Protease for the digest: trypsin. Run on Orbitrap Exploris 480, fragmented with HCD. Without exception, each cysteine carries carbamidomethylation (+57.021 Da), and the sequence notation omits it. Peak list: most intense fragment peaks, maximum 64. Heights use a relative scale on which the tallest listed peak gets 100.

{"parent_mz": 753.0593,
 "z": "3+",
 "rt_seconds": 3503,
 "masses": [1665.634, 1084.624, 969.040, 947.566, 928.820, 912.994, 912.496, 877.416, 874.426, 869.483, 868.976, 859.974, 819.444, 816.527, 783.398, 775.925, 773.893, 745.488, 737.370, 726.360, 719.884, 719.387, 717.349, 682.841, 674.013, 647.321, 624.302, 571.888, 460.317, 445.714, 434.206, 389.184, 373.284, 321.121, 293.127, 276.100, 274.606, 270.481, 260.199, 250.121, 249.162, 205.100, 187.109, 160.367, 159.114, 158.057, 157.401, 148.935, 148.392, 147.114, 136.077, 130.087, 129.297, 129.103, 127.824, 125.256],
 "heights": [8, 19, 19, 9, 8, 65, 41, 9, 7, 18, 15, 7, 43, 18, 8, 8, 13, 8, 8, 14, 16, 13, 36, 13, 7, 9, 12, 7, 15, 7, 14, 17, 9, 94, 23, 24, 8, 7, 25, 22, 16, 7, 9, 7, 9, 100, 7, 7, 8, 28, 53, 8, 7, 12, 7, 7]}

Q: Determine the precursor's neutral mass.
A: 2256.156 Da, calculated as (m/z − 1.00728) × 3.

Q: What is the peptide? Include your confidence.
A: {"[Carbamyl]-NYLSVSLSEHHMATLASIIK": "90%"}

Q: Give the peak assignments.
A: 129.103 (y(1)-H2O); 130.087 (y(1)-NH3); 136.077 (Y immonium); 147.114 (y(1)); 158.057 (b(1)); 159.114 (internal SV-CO); 187.109 (internal SV); 260.199 (y(2)); 293.127 (a(2)); 321.121 (b(2)); 373.284 (y(3)); 434.206 (b(3)); 460.317 (y(4)); 719.387 (y(13)^2+); 719.884 (y(13)^2+ isotope); 745.488 (y(7)); 775.925 (y(14)^2+); 816.527 (y(8)); 819.444 (y(15)^2+); 859.974 (y(16)-H2O^2+); 868.976 (y(16)^2+); 869.483 (y(16)^2+ isotope); 912.496 (y(17)^2+); 912.994 (y(17)^2+ isotope); 947.566 (y(9)); 969.040 (y(18)^2+); 1084.624 (y(10))

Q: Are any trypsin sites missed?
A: It has none.